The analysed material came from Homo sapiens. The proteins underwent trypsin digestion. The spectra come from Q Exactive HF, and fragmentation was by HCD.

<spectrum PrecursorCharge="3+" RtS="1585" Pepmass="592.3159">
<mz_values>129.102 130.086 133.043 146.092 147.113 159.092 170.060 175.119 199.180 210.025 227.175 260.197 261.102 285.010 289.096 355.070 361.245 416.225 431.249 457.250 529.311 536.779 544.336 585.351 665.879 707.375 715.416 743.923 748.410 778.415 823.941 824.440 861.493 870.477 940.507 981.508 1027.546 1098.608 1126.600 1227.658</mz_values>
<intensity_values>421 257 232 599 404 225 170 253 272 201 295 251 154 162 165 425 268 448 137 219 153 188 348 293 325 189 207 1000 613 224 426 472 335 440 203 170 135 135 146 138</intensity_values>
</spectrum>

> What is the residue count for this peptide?
16 amino acid residues.

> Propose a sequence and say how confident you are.
[Carbamidomethyl]-AC[Carbamidomethyl]GVSRPVIAC[Carbamidomethyl]SVTIK
Reliability: 85%
Also possible: another sequence or form (15%)

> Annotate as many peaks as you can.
{"743.923": "y14 2+", "824.440": "y15 2+ isotope", "823.941": "y15 2+", "129.102": "y1-H2O", "147.113": "y1", "665.879": "y12 2+", "361.245": "y3", "130.086": "y1-NH3", "260.197": "y2", "133.043": "imm. C(cam)", "778.415": "y7", "715.416": "y13 2+", "707.375": "y6", "289.096": "b2", "261.102": "a2"}

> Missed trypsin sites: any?
The peptide contains none.

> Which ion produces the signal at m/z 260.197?
What appears at m/z 260.197 is y2, namely the last 2 residues (IK), charge 1+.

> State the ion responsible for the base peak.
m/z 743.923 is due to y14 2+, that is, the last 14 residues (GVSRPVIACSVTIK), charge 2+.